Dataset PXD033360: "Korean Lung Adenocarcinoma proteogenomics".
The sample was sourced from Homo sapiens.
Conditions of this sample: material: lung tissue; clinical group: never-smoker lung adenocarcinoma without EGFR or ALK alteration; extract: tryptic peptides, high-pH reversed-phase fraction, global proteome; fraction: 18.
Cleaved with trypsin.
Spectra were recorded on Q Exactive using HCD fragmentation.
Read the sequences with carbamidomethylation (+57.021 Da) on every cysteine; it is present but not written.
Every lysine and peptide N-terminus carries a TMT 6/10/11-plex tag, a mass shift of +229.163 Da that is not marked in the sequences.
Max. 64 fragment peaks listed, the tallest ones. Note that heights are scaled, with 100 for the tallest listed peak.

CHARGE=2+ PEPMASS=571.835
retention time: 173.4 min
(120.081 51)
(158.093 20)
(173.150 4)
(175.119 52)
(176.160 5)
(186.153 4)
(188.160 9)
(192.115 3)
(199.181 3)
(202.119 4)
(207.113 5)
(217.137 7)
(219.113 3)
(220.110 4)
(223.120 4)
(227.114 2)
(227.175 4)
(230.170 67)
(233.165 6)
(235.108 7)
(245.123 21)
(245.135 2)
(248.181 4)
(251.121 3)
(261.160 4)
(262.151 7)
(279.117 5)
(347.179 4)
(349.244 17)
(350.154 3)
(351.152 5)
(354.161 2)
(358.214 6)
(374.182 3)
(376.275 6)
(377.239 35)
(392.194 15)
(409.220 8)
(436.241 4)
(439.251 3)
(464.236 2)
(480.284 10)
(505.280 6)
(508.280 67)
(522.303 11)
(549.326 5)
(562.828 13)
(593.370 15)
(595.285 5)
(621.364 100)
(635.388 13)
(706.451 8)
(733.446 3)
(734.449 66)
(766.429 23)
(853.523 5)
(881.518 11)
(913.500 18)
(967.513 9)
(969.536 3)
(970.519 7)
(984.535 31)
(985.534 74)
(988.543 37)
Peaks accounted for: 175.119 -> y1 +R, 262.151 -> y2 +S, 409.220 -> y3 +F, 522.303 -> y4 +L, 635.388 -> y5 +L, 766.429 -> y6 +M, 377.239 -> b1 +F, 508.280 -> b2 +M, 621.364 -> b3 +L, 734.449 -> b4 +L, 881.518 -> b5 +F, 158.093 -> y1-NH3, 245.123 -> y2-NH3, 392.194 -> y3-NH3, 505.280 -> y4-NH3, 349.244 -> a1, 480.284 -> a2, 593.370 -> a3, 706.451 -> a4, 853.523 -> a5, 562.828 -> prec-H2O 2+, 199.181 -> LL-CO internal, 207.113 -> FS-CO internal, 227.175 -> LL internal, 233.165 -> LF-CO internal, 235.108 -> FS internal, 261.160 -> LF internal, 358.214 -> MLL internal, 120.081 -> F immonium, 230.170 -> intact tag
Leading candidate: FMLLFSR
Estimated confidence: 0.99
Competing matches: none close
Molecular formula: C52[13C]4H88N11[15N]O11S
Calculated monoisotopic mass: 1141.6521 Da
Matched intensity: 70%
Cleavages seen: 6 of 6
Precursor neutral mass: 1141.655 Da
Stretches of unproven order: none